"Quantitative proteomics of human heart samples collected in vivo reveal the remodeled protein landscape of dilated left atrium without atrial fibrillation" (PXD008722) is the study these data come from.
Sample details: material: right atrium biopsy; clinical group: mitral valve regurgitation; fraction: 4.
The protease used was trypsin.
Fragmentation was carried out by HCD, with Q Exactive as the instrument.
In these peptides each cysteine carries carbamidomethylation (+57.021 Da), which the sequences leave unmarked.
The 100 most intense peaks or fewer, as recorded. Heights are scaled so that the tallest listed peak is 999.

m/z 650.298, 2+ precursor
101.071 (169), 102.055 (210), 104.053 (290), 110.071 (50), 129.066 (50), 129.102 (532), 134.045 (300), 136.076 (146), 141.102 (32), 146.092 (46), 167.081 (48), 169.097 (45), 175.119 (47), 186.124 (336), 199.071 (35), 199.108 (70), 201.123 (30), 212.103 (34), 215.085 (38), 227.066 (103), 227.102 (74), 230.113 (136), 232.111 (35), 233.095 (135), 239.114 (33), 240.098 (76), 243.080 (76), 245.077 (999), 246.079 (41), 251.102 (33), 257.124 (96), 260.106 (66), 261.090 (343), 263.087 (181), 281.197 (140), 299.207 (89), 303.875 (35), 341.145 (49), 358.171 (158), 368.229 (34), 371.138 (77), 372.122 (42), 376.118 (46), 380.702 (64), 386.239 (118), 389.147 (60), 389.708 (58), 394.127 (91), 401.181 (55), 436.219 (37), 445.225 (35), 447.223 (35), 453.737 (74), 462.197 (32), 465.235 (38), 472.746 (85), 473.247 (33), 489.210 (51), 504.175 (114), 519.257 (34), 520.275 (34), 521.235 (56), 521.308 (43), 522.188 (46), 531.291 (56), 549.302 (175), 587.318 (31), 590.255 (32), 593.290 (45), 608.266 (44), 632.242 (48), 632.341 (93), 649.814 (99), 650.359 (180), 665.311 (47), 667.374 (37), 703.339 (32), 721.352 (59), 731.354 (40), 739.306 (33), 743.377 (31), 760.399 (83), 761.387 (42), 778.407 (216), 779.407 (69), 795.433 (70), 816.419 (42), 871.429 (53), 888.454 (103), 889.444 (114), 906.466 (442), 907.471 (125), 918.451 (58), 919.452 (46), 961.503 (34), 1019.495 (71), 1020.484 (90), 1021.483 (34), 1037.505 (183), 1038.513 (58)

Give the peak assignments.
y1 = 134.05, y2 = 263.09, y3 = 394.13, y4 = 522.19, b2 = 186.12, b3 = 299.21, b4 = 386.24, b5 = 549.30, b7 = 778.41, b7^2 = 389.71, b8 = 906.47, b8^2 = 453.74, b9 = 1037.51, b9^2 = 519.26, y2-18 = 245.08, y3-18 = 376.12, y4-18 = 504.18, b2-17 = 169.10, b3-18 = 281.20, b4-18 = 368.23, b5-18 = 531.29, b6-18 = 632.34, b7-18 = 760.40, b7-17 = 761.39, b7-18^2 = 380.70, b8-18 = 888.45, b8-17 = 889.44, b8-17^2 = 445.23, b9-18 = 1019.50, b9-17 = 1020.48, a5 = 521.31, int. LS = 201.12, int. TQ-18 = 212.10, int. TQ = 230.11, int. QM-28 = 232.11, int. ME-28 = 233.10, int. ME-18 = 243.08, int. SY = 251.10, int. QQ = 257.12, int. QM = 260.11, int. ME = 261.09, int. TQQ = 358.17, int. QME-18 = 371.14, int. QME = 389.15, int. LSYT = 465.24, int. TQQM = 489.21, int. YTQQ = 521.24, Imm-Q = 101.07, Imm-E = 102.06, Imm-M = 104.05, Imm-Y = 136.08, y2-18 isotope = 246.08, b7 isotope = 779.41, b8 isotope = 907.47, b9-17 isotope = 1021.48, b9 isotope = 1038.51

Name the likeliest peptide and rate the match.
GKLSYTQQMED, confident

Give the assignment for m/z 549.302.
m/z 549.302, ion b5, the first 5 residues (GKLSY), charge 1+.

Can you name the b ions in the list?
b2, b3, b4, b5, b7, b8 and b9.

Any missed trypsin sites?
1, C-terminal to K2.